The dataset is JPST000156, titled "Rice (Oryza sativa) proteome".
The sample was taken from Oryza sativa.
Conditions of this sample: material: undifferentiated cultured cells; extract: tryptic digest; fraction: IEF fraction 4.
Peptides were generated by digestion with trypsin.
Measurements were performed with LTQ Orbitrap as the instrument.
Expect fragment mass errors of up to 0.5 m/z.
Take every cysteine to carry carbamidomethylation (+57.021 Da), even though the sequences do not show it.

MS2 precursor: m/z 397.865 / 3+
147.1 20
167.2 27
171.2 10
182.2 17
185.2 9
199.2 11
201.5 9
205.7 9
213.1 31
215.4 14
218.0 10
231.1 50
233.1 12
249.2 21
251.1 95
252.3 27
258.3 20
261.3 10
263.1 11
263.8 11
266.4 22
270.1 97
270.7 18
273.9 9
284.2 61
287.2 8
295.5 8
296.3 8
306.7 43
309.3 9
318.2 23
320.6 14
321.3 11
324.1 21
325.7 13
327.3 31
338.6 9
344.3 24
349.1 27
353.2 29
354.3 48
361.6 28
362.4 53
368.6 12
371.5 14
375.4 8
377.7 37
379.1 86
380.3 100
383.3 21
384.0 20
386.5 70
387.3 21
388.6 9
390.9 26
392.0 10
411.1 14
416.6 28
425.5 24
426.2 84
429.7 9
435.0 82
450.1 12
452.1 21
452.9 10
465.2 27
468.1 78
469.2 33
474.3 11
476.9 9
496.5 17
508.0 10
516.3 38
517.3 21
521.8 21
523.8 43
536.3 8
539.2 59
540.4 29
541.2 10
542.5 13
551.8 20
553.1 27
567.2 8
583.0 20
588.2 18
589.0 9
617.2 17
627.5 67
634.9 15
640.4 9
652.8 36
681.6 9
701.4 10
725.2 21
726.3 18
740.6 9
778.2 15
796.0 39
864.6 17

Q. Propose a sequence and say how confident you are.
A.
#1 CYEVTAALHK: 99%

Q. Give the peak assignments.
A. 147.1 y1, 270.1 y5++, 284.2 y2, 320.6 y6++, 324.1 b2, 327.3 b5++, 362.4 b6++, 379.1 y3-H2O, 435.0 y8++ or b3-H2O, 468.1 y4, 469.2 y4 isotope, 516.3 y9++, 539.2 y5, 640.4 y6

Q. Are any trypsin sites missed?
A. Zero.